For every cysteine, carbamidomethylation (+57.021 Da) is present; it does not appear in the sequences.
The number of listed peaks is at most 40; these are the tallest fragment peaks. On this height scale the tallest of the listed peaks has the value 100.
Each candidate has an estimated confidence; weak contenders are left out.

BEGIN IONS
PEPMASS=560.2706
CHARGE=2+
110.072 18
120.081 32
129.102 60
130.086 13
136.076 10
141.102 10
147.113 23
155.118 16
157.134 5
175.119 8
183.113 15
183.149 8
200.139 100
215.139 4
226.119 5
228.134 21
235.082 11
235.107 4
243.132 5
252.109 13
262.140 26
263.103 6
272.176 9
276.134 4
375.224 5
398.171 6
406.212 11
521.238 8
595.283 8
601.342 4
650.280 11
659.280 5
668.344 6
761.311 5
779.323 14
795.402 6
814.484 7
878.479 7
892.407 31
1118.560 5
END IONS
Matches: {"NILEEDCVK": "99%"}
Modified residues: only the fixed ones | Molecular formula: C46H78N12O18S | Calculated monoisotopic mass: 1118.5278 Da | Precursor error: -1.0 ppm | Bonds covered: 6 of 8
Ions assigned:
y1-H2O	129.102
y1-NH3	130.086
y1	147.113
a2	200.139
internal-LE-CO	215.139
b2	228.134
internal-LE	243.132
y3	406.212
y4	521.238
y5	650.280
y6-H2O	761.311
y6	779.323
y7	892.407

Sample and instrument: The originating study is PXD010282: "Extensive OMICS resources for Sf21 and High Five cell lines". Species in the dataset: Spodoptera frugiperda and Trichoplusia ni. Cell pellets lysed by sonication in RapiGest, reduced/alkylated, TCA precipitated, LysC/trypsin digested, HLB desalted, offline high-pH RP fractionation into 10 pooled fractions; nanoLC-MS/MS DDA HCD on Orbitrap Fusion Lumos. The sample: strain: Sf21; material: cells; extract: tryptic peptides, high pH reversed-phase prefractionated; method: MaxQuant Andromeda peak list, HCD FTMS. The sample was digested using trypsin. Fragments with a clear isotope pattern were recalculated as singly charged ions.